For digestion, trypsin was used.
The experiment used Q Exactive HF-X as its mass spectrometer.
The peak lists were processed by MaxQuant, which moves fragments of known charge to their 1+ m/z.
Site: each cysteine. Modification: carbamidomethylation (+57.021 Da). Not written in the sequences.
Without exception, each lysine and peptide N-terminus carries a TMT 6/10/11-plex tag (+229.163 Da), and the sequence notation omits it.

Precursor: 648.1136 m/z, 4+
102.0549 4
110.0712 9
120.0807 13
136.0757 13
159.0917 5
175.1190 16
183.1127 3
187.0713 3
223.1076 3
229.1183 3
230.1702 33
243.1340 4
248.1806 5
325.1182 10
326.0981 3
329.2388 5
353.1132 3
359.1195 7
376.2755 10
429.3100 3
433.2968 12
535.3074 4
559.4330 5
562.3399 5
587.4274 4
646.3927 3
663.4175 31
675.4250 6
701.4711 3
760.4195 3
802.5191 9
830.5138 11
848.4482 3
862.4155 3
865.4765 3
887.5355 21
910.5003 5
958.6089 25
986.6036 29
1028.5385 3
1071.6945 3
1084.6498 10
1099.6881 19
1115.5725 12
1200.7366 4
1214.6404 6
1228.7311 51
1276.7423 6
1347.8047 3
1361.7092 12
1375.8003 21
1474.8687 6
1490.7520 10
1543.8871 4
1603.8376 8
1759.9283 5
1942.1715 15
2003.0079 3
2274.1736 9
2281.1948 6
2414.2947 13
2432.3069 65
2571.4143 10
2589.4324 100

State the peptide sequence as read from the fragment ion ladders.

At charge 4+, a precursor m/z of 648.1136 gives a neutral mass of 2588.425 Da.

y ladder as read from the C-terminus, with water plus a proton (19.018) as the base:
y1 175.1190: +156.1012 = R
y3 663.4175: +488.2985 = a gap that fits K(+229.16) + M (order open)
y5 865.4765: +202.0590 = a gap that fits A + M, or D + S (order open)
y6 1028.5385: +163.0620 = Y
y7 1115.5725: +87.0340 = S
y8 1214.6404: +99.0679 = V
y9 1361.7092: +147.0688 = F
y10 1490.7520: +129.0428 = E
y11 1603.8376: +113.0856 = L/I
y(n) 1759.9283: +156.0907 = a gap that fits R, or G + V (order open)
y(n) 2003.0079: +243.0796 = a gap that fits D + Q, or E + N (order open)
From the final y ion to the full peptide (MH+): 586.42 = K(+229.16) with the terminal +229.16

Here is the b series, read from the N-terminus and starting from a proton (1.007):
b1 587.4274: +586.4201 = K(+229.16) with the terminal +229.16
b2 701.4711: +114.0437 = N
b3 830.5138: +129.0427 = E
b4 887.5355: +57.0217 = G
b5 986.6036: +99.0681 = V
b6 1099.6881: +113.0845 = L/I
b7 1228.7311: +129.0430 = E
b8 1375.8003: +147.0692 = F
b9 1474.8687: +99.0684 = V

The steps fix KNEGVLEFVSY[202.0590 Da][488.2985 Da]R, where a mass stands for residues that they leave open. L is written for L/I.

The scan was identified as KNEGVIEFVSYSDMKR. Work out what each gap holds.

Gap 202.0590 -> SD (202.059)
Gap 488.2985 -> MK[+229.1629] (488.298)
Whole peptide: calculated 2588.424 Da, measured 2588.425.

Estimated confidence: near certain, 99%
Labelled peaks:
ion	m/z
Imm-E	102.0549
Imm-F	120.0807
Imm-Y	136.0757
y1+	175.1190
int(EG)	187.0713
tag ion	230.1702
int(IE)	243.1340
a1+	559.4330
b1+	587.4274
y3-NH3+	646.3927
y3+	663.4175
b2+	701.4711
a3+	802.5191
b3+	830.5138
y5-NH3+	848.4482
y5+	865.4765
b4+	887.5355
a5+	958.6089
b5+	986.6036
y6+	1028.5385
a6+	1071.6945
b6+	1099.6881
y7+	1115.5725
a7+	1200.7366
y8+	1214.6404
b7+	1228.7311
a8+	1347.8047
y9+	1361.7092
b8+	1375.8003
b9+	1474.8687
y10+	1490.7520
b10-H2O+	1543.8871
y11+	1603.8376
y13+	1759.9283
y15+	2003.0079
p+	2589.4324